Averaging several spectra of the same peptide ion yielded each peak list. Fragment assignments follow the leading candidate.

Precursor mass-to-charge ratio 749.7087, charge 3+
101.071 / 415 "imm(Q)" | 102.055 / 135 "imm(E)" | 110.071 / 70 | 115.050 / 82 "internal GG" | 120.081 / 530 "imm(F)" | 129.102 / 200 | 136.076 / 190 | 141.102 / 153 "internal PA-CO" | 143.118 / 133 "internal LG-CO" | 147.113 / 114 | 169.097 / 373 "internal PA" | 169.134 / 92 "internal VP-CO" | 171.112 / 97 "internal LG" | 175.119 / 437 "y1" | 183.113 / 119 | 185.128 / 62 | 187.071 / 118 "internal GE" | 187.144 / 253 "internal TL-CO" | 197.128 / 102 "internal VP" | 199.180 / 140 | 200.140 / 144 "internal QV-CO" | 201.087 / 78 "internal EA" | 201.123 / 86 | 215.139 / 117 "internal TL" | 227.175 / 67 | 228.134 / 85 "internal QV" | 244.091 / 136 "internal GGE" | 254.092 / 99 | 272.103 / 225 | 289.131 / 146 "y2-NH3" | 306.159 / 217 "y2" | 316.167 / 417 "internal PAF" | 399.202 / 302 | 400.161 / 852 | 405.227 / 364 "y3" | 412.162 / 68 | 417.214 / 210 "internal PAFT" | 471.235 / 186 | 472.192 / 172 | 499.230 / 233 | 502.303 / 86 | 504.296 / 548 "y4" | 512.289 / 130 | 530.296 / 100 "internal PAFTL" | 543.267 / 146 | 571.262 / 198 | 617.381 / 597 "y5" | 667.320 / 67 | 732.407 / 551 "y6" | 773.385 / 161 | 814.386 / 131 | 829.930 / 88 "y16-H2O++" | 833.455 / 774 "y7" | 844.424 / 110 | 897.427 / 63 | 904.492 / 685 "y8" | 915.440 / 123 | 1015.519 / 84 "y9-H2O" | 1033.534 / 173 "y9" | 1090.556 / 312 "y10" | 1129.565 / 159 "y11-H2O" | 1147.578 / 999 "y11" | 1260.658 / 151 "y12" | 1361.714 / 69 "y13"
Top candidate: [Succinyl]-GWQVPAFTLGGEATDIVVMR
How sure: 99%
Modified residues: succinylation on the N-terminus
Backbone bonds with an ion: 13 of 19

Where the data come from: The sample derives from Escherichia coli. The fragmentation method was HCD.